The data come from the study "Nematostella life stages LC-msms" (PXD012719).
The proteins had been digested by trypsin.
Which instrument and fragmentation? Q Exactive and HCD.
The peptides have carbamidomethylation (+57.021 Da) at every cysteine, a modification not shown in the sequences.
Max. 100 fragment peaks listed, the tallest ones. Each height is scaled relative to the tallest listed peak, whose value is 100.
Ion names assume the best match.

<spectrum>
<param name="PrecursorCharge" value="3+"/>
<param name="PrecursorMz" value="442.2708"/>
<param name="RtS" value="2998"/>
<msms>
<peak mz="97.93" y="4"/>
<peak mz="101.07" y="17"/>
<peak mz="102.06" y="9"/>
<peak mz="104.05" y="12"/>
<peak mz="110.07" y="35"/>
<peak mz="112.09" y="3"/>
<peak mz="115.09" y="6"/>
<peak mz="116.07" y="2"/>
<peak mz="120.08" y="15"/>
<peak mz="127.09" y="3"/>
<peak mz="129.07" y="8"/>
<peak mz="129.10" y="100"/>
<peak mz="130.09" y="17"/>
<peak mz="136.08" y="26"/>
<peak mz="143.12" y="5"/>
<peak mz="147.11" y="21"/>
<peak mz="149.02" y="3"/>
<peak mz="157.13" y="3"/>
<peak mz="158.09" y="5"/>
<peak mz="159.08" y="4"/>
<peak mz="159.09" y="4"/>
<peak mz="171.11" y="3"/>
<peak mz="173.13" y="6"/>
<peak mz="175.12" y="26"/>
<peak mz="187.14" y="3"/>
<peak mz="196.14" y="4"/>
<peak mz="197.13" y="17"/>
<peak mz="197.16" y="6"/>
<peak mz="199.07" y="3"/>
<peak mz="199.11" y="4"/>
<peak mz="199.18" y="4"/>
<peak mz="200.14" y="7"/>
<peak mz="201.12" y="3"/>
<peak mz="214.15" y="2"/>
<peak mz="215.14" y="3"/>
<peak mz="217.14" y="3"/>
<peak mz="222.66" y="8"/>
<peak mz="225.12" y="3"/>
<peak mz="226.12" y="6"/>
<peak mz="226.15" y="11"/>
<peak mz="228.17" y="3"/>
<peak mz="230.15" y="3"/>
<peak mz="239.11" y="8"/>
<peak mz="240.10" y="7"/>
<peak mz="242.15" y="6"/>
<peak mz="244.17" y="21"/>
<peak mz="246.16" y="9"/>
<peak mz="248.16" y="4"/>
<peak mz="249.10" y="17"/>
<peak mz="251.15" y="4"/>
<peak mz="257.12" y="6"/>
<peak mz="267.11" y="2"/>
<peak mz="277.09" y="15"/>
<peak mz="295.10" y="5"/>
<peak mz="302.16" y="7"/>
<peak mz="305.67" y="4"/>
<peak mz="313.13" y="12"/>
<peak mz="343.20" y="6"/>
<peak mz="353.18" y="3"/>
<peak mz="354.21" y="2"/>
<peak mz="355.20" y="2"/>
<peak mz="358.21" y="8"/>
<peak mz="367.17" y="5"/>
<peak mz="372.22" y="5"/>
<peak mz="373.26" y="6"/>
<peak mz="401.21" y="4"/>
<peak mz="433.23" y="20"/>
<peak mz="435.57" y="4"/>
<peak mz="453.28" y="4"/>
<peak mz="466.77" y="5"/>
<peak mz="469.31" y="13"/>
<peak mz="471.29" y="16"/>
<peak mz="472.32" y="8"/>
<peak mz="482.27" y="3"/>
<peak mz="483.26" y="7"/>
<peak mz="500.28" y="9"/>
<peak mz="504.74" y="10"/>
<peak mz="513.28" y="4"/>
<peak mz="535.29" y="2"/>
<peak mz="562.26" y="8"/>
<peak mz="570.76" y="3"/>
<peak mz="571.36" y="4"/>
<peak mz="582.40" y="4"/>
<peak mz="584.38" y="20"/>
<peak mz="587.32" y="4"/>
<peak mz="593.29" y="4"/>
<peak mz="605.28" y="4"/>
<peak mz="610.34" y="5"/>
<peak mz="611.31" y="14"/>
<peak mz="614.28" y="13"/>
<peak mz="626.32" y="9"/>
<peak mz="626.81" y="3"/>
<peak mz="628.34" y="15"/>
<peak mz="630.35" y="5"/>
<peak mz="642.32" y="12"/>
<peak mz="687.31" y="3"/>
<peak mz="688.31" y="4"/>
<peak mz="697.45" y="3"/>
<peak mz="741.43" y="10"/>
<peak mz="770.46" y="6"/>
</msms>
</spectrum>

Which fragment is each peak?
* 147.11 = y1
* 244.17 = y2
* 372.22 = y3
* 500.28 = y4
* 628.34 = y5
* 741.43 = y6
* 230.15 = b2
* 358.21 = b3
* 471.29 = b4
* 584.38 = b5
* 129.10 = y1-H2O
* 130.09 = y1-NH3
* 226.15 = y2-H2O
* 354.21 = y3-H2O
* 355.20 = y3-NH3
* 482.27 = y4-H2O
* 483.26 = y4-NH3
* 611.31 = y5-NH3
* 453.28 = b4-H2O
* 343.20 = int TQL
* 101.07 = imm Q

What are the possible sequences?
KTQLLLQQQPK
Estimated confidence: 99%

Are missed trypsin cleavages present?
1 altogether: after K1.

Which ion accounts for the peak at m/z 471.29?
m/z 471.29 is due to b4, that is, the first 4 residues (KTQL), charge 1+.

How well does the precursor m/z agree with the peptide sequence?
Calc. m/z 442.2698, error +2.4 ppm.